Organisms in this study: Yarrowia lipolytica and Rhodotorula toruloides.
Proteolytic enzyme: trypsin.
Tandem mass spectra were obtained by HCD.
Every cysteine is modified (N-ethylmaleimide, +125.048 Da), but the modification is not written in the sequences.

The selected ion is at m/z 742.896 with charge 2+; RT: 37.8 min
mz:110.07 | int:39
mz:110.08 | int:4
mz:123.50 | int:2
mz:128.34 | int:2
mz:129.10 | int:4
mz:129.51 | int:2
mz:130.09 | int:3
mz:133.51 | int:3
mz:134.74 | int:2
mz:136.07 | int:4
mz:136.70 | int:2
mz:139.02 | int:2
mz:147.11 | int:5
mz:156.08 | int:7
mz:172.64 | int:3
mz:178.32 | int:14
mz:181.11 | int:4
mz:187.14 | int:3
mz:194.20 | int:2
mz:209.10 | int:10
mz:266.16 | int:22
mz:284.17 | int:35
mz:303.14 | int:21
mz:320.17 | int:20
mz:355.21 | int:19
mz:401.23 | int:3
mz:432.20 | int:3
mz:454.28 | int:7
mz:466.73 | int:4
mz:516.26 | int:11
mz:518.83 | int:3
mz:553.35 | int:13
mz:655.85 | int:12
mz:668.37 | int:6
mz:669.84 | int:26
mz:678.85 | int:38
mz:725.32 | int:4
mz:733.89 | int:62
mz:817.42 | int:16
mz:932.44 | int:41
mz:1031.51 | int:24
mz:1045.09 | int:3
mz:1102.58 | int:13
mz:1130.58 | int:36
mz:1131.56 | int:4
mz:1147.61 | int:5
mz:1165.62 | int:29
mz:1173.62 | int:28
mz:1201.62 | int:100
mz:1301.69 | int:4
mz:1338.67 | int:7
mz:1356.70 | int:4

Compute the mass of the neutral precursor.
Result 1483.777 Da; calc: (m/z − 1.00728) × 2.

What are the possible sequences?
YRPATLDDVVAHK (almost certain, 99%)

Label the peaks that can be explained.
110.07  imm(H)
129.10  y1-H2O
130.09  y1-NH3
136.07  imm(Y)
147.11  y1
181.11  AH-CO internal
209.10  AH internal
266.16  y2-H2O
284.17  y2
303.14  b2-NH3
320.17  b2
355.21  y3
454.28  y4
466.73  b8 2+
516.26  b9 2+
553.35  y5
668.37  y6
669.84  b12 2+
733.89  prec-H2O 2+
817.42  b7
932.44  b8
1031.51  b9
1102.58  a10
1130.58  b10
1147.61  y11-H2O
1165.62  y11
1173.62  a11
1201.62  b11
1338.67  b12